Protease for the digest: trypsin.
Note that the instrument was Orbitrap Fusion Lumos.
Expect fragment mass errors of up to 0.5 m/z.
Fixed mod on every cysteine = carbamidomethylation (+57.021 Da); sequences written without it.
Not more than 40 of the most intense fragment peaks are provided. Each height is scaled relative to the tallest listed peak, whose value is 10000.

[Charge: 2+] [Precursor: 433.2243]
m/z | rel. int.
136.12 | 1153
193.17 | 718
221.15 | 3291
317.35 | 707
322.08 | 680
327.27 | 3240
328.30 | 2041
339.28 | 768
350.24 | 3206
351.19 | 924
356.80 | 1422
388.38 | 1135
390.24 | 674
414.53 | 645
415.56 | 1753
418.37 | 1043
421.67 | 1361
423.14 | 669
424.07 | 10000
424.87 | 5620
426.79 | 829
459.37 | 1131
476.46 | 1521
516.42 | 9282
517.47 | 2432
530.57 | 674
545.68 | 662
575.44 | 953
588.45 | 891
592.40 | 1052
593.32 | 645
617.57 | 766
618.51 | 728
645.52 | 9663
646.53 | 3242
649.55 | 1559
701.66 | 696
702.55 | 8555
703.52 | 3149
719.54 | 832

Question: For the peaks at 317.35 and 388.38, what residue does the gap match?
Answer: The match is alanine (A): gap 71.03, residue mass 71.04.

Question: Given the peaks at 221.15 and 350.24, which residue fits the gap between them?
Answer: Measured gap 129.09 versus residue mass 129.04: a match to glutamate (E).

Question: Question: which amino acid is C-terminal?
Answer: K, that is, lysine.

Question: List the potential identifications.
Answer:
- YGEGAAGLK: 0.99

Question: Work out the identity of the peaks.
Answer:
mz,ion
193.17,a2
221.15,b2
317.35,y3
350.24,b3
351.19,b3 isotope
388.38,y4
390.24,b4-NH3
424.07,precursor-H2O^2
459.37,y5
516.42,y6
517.47,y6 isotope
645.52,y7
646.53,y7 isotope
702.55,y8
703.52,y8 isotope
719.54,b8

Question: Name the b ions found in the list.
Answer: b2, b3 and b8.